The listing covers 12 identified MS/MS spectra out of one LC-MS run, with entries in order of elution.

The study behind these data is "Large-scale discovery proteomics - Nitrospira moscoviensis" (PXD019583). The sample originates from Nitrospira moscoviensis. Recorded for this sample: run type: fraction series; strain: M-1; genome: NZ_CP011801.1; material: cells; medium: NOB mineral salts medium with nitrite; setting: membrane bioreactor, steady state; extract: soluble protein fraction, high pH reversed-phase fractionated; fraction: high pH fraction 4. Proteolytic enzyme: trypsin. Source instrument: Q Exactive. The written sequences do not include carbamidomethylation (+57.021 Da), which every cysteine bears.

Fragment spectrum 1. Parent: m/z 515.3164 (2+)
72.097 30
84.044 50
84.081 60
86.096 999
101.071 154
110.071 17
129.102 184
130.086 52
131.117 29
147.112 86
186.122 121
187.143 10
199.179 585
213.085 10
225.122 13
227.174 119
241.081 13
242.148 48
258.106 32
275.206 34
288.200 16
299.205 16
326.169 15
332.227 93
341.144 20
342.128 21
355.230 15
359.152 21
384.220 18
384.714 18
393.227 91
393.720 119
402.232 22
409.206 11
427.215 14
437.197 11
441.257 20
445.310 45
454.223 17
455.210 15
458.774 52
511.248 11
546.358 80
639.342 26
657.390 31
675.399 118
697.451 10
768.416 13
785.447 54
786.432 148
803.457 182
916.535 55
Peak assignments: 147.112: y1, 275.206: y2, 332.227: y3, 445.310: y4, 546.358: y5, 675.399: y6, 803.457: y7, 402.232: y7^2, 916.535: y8, 458.774: y8^2, 227.174: b2, 355.230: b3, 129.102: y1-H2O, 130.086: y1-NH3, 657.390: y6-H2O, 785.447: y7-H2O, 786.432: y7-NH3, 393.227: y7-H2O^2, 393.720: y7-NH3^2, 199.179: a2, 186.122: int(GK), 242.148: int(LQ), 258.106: int(QE), 299.205: int(LGK), 341.144: int(QET-H2O), 359.152: int(QET), 84.044: E-H2O immonium, 84.081: K-NH3 immonium, 86.096: L/I immonium, 101.071: Q immonium
Sequence: LLQETLGKK
Confidence in the match: almost certain, 99%
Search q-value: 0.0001
Protein: GYD family protein (NITMOv2_0430, A0A0K2G7B1)
Location: 93-101
Taxon: Nitrospira moscoviensis
Order not shown by the fragments: none

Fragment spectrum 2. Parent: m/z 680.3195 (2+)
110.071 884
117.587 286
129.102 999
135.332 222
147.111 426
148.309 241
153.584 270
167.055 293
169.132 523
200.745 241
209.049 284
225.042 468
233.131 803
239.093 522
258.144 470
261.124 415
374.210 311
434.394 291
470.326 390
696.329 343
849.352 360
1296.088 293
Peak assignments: 147.111: y1, 261.124: b2, 374.210: b3, 129.102: y1-H2O, 258.144: y2-NH3, 233.131: a2, 110.071: H immonium
Sequence: M[Oxidation]LLHNAMEEQK
Confidence in the match: highly likely, 90%
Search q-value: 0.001
Protein: Uncharacterized protein (NITMOv2_4613, A0A0K2GJ68)
Location: 53-63
Taxon: Nitrospira moscoviensis
Order not shown by the fragments: M1-L2, H4-Q10

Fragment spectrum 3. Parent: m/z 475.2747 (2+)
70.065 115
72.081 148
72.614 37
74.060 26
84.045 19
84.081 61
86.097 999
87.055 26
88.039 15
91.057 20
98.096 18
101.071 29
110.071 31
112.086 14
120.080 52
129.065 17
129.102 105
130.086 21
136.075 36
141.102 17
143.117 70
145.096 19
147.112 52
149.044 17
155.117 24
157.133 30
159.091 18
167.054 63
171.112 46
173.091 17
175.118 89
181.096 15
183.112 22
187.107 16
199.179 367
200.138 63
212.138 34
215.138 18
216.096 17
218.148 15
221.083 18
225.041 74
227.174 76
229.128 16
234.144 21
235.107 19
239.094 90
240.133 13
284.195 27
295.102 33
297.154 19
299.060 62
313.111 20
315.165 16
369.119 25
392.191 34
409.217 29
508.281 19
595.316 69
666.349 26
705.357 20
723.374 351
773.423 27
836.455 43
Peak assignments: 175.118: y1, 409.217: y3, 508.281: y4, 595.316: y5, 666.349: y6, 723.374: y7, 836.455: y8, 227.174: b2, 284.195: b3, 229.128: y2-NH3, 392.191: y3-NH3, 705.357: y7-H2O, 199.179: a2, 101.071: int(GA-CO), 129.065: int(GA), 143.117: int(LG-CO), 171.112: int(LG), 187.107: int(SV), 216.096: int(GAS), 235.107: int(YA), 315.165: int(GASV), 72.081: V immonium, 86.097: L/I immonium, 112.086: R-NH3 immonium, 136.075: Y immonium
Sequence: LLGASVYAR
Confidence in the match: almost certain, 99%
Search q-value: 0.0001
Protein: Arginine--tRNA ligase (argS, A0A0K2GGE3)
Location: 183-191
Taxon: Nitrospira moscoviensis
Order not shown by the fragments: Y7-A8

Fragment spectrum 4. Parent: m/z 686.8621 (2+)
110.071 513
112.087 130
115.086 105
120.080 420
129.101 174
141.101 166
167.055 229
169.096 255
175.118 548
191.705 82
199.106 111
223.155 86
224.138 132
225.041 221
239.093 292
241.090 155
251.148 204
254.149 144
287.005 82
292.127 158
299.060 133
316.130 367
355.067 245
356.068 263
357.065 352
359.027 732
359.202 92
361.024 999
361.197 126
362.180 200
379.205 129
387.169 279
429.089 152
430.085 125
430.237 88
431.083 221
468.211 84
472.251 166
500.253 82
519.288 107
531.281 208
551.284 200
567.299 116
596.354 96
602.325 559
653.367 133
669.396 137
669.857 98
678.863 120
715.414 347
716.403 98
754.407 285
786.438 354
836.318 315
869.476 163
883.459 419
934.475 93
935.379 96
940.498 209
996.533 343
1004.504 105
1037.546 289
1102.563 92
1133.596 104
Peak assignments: 175.118: y1, 359.202: y3, 430.237: y4, 531.281: y5, 602.325: y6, 715.414: y7, 786.438: y8, 1004.504: y10, 551.284: y11^2, 869.476: y9-CH4SO, 519.288: y11-CH4SO^2, 254.149: b3-H2O, 996.533: b11-H2O, 316.130: int(PAM[Oxidation]), 387.169: int(PAM[Oxidation]A), 500.253: int(PAM[Oxidation]AI), 112.087: R-NH3 immonium
Sequence: ASLPAM[Oxidation]AIATAPSR
Confidence in the match: almost certain, 99%
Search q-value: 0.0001
Protein: Putative Response regulator with HD domain (NITMOv2_1447, A0A0K2GAG8)
Location: 363-376
Taxon: Nitrospira moscoviensis
Order not shown by the fragments: A1-L3, A5-M6, P12-S13

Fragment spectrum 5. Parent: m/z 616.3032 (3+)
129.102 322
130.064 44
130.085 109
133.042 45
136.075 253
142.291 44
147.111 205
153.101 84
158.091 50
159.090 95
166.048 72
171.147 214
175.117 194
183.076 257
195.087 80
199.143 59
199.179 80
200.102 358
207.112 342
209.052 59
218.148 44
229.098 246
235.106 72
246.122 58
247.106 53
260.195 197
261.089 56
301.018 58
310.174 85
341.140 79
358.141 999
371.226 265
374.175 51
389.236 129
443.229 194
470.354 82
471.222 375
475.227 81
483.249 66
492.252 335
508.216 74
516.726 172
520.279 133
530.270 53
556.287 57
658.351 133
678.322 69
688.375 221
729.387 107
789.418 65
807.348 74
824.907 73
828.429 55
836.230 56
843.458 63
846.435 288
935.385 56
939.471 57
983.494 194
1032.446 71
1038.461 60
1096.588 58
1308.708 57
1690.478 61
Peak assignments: 175.117: y1, 492.252: y4, 688.375: y6, 789.418: y7, 846.435: y8, 983.494: y9, 1096.588: y10, 200.102: b2, 678.322: b13^2, 158.091: y1-NH3, 475.227: y4-NH3, 828.429: y8-H2O, 483.249: y9-H2O^2, 183.076: b2-NH3, 136.075: Y immonium
Sequence: AQYTEGTIHGTPVPGYR
Confidence in the match: almost certain, 99%
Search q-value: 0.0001
Protein: Glucose-6-phosphate 1-dehydrogenase (zwf1, A0A0K2GB65)
Location: 311-327
Taxon: Nitrospira moscoviensis
Order not shown by the fragments: A1-Q2, Y3-T7, P12-V13, P14-Y16

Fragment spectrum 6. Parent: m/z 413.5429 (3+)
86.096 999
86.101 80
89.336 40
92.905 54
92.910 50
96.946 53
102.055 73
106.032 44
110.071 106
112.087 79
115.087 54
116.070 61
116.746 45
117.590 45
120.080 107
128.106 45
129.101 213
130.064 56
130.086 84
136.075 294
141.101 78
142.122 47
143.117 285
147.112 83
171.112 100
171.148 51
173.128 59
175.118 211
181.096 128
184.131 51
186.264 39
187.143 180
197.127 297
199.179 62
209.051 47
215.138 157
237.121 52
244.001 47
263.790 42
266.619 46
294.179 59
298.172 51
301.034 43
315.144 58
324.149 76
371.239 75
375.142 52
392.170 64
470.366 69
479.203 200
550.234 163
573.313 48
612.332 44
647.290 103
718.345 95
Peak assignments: 175.118: y1, 392.170: y3, 479.203: y4, 550.234: y5, 647.290: y6, 324.149: y6^2, 215.138: b2, 375.142: y3-NH3, 266.619: y5-H2O^2, 315.144: y6-H2O^2, 197.127: b2-H2O, 187.143: a2, 86.096: L/I immonium, 112.087: R-NH3 immonium, 136.075: Y immonium
Sequence: LTLTYPASCGR
Confidence in the match: almost certain, 99%
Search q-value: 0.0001
Protein: Peroxiredoxin (bcp3, A0A0K2GCR5)
Location: 135-145
Taxon: Nitrospira moscoviensis
Order not shown by the fragments: L1-T2, L3-Y5, C9-G10

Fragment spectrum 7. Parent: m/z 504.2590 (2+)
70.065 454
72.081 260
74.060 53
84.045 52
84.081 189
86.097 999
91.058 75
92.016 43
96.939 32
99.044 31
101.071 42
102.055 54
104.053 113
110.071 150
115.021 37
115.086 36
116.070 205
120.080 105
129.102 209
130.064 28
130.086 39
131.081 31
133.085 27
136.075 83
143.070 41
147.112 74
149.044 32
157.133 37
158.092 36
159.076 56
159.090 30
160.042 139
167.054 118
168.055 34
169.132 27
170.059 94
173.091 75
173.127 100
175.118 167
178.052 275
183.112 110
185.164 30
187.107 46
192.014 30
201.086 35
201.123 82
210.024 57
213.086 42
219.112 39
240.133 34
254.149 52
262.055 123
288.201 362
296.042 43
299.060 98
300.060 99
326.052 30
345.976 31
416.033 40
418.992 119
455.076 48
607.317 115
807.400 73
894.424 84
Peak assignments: 175.118: y1, 288.201: y2, 607.317: y5, 807.400: y7, 894.424: y8, 201.123: b2, 158.092: y1-NH3, 183.112: b2-H2O, 254.149: b3-H2O, 173.127: a2, 84.045: E-H2O immonium, 86.097: L/I immonium, 102.055: E immonium, 120.080: F immonium
Sequence: LSAEGFDIR
Confidence in the match: almost certain, 99%
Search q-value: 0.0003
Protein: Putative Inositol-phosphate phosphatase (NITMOv2_4820, A0A0K2GJQ6)
Location: 24-32
Taxon: Nitrospira moscoviensis
Order not shown by the fragments: A3-E4, G5-D7

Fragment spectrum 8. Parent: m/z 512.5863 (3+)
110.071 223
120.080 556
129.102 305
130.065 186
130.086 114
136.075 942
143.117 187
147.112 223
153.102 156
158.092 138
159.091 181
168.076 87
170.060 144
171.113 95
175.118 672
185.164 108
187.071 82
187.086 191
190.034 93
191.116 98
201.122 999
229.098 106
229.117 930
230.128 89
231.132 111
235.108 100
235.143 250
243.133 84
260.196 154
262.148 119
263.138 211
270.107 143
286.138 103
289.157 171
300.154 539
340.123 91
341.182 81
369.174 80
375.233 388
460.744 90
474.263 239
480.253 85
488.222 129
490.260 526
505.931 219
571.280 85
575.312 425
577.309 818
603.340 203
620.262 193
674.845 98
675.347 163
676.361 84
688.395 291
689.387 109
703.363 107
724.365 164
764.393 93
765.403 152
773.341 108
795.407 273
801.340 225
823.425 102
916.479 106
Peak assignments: 175.118: y1, 474.263: y4, 575.312: y5, 688.395: y6, 916.479: y8, 263.138: b2, 620.262: b6, 158.092: y1-NH3, 235.143: a2, 300.154: int(GLE), 136.075: Y immonium
Sequence: YVGDGQPMITGLER
Confidence in the match: highly likely, 90%
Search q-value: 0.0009
Protein: Small ribosomal subunit protein uS8 (rpsH, A0A0K2G9M0)
Location: 65-78
Taxon: Nitrospira moscoviensis
Order not shown by the fragments: Y1-V2, G3-Q6, P7-M8, G11-E13

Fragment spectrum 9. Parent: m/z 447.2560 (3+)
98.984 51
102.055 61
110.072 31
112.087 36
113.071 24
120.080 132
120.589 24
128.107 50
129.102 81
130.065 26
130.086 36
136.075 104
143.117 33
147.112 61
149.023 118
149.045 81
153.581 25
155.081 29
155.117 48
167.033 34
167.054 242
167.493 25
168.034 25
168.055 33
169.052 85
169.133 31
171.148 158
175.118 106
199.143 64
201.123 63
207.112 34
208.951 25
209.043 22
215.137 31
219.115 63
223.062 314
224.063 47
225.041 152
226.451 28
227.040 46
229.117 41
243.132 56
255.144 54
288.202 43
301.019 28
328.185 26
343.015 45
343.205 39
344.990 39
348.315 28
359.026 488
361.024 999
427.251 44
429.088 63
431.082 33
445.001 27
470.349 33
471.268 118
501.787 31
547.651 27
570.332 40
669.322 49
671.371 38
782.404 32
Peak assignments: 175.118: y1, 343.205: y3, 471.268: y4, 570.332: y5, 671.371: y6, 199.143: b2, 427.251: b4, 255.144: y2-NH3, 782.404: y7-H2O, 171.148: a2, 102.055: E immonium, 112.087: R-NH3 immonium
Sequence: VVLDIETVQAPR
Confidence in the match: highly likely, 90%
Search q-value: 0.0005
Protein: Predicted 3'-5' exonuclease PolB-like domain-containing protein (NITMOv2_2313, A0A0K2GCQ3)
Location: 3-14
Taxon: Nitrospira moscoviensis
Order not shown by the fragments: L3-D4, I5-E6, A10-P11

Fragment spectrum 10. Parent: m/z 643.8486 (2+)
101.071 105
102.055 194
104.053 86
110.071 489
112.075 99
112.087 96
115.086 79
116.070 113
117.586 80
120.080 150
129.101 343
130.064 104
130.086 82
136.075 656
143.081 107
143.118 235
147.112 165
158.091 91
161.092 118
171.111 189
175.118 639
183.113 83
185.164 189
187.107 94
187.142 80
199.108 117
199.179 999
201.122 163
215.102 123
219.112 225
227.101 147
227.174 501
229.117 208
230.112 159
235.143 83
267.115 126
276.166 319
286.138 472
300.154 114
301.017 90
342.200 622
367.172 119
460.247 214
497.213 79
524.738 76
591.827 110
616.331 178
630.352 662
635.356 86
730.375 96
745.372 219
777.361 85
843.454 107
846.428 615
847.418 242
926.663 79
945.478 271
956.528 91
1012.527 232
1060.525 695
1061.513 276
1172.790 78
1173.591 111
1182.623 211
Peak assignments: 175.118: y1, 460.247: y4, 630.352: y6, 745.372: y7, 846.428: y8, 945.478: y9, 1060.525: y10, 1173.591: y11, 227.174: b2, 342.200: b3, 158.091: y1-NH3, 199.179: a2, 286.138: int(DGL), 112.087: R-NH3 immonium
Sequence: ILDVTDGLGLDR
Confidence in the match: almost certain, 99%
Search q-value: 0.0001
Protein: Uncharacterized protein (NITMOv2_1697, A0A0K2GBY0)
Location: 18-29
Taxon: Nitrospira moscoviensis
Order not shown by the fragments: G7-L8, G9-D11

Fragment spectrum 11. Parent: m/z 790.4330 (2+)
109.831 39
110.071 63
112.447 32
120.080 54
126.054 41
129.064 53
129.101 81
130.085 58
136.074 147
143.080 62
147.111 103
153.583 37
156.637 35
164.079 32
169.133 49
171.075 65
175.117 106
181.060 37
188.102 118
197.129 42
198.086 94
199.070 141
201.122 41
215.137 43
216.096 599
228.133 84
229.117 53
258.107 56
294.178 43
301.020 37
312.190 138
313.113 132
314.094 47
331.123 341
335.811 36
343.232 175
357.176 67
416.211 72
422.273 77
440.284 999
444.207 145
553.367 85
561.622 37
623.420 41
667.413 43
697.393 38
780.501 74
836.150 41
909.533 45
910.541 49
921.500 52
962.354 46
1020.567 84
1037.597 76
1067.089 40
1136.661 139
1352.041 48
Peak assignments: 147.111: y1, 343.232: y3, 440.284: y4, 553.367: y5, 667.413: y6, 909.533: y8, 1037.597: y9, 1136.661: y10, 216.096: b2, 331.123: b3, 444.207: b4, 129.101: y1-H2O, 130.085: y1-NH3, 422.273: y4-H2O, 1020.567: y9-NH3, 198.086: b2-H2O, 199.070: b2-NH3, 313.113: b3-H2O, 314.094: b3-NH3, 188.102: a2, 416.211: a4, 169.133: int(PV-CO), 197.129: int(PV), 201.122: int(DI-CO), 228.133: int(VQ), 229.117: int(DI), 258.107: int(QE), 294.178: int(PPV), 357.176: int(VQE), 910.541: y8 isotope
Sequence: NTDIVQELNLPPVK
Confidence in the match: almost certain, 99%
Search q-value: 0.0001
Protein: Iron-sulfur cluster assembly scaffold protein IscU (iscU, A0A0K2GID4)
Location: 89-102
Taxon: Nitrospira moscoviensis
Order not shown by the fragments: N1-T2, E7-L8, P12-V13

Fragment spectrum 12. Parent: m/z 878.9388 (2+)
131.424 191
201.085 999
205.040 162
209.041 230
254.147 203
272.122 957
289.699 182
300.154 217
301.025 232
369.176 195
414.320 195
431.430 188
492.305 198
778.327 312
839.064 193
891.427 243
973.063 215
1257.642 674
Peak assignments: 778.327: y6, 891.427: y7, 1257.642: y11, 201.085: b2, 272.122: b3, 254.147: int(PGV), 300.154: int(ALD), 369.176: int(DPGV)
Sequence: AEALDPGVILDQMEQK
Confidence in the match: highly likely, 90%
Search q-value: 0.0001
Protein: J domain-containing protein (NITMOv2_1030, A0A0K2G918)
Location: 77-92
Taxon: Nitrospira moscoviensis
Order not shown by the fragments: A1-E2, L4-D5, P6-I9, D11-K16